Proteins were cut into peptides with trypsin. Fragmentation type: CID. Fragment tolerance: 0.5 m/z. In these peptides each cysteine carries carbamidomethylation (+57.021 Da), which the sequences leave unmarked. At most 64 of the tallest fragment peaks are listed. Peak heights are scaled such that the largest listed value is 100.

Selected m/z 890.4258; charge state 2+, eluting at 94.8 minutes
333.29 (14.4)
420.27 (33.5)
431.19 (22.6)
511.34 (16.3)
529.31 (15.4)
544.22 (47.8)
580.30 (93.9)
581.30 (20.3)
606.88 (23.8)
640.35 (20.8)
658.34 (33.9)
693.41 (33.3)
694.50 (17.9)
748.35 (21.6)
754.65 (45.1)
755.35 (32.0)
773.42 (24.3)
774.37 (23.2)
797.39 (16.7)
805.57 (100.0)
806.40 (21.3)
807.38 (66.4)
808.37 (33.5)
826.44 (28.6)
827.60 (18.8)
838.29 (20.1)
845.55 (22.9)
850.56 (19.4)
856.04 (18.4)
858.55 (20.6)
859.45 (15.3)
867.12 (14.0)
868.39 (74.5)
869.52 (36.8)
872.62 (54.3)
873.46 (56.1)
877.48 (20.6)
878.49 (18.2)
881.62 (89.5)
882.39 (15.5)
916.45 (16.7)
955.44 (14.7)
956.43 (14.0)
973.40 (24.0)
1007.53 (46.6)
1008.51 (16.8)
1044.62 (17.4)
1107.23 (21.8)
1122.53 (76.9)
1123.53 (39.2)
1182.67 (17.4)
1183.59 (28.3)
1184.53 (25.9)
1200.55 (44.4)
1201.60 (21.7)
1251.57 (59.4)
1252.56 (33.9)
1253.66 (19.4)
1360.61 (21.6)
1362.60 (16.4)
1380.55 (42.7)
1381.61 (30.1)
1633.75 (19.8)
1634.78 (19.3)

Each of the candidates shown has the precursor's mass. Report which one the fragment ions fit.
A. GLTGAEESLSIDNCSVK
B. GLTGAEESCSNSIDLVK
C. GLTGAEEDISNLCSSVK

C
A count of matched b and y ions gives 11 for A, 8 for B and 18 for C.

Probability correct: 0.99
Fragment assignments: y3 (333.29); y4 (420.27); b6-H2O (511.34); b6 (529.31); y5 (580.30); y5 isotope (581.30); b7-H2O (640.35); b7 (658.34); y6 (693.41); y6 isotope (694.50); b8 (773.42); y15++ (805.57); y7 (807.38); y7 isotope (808.37); b9-H2O (868.39); b9-H2O isotope (869.52); y8-NH3 (877.48); precursor-H2O++ (881.62); b10-H2O (955.44); b10 (973.40); y9 (1007.53); y9 isotope (1008.51); y10 (1122.53); y10 isotope (1123.53); b12-NH3 (1183.59); b12-NH3 isotope (1184.53); b12 (1200.55); b12 isotope (1201.60); y11 (1251.57); y11 isotope (1252.56); b13 (1360.61); y12-H2O (1362.60); y12 (1380.55); y12 isotope (1381.61); b16 (1633.75); b16 isotope (1634.78)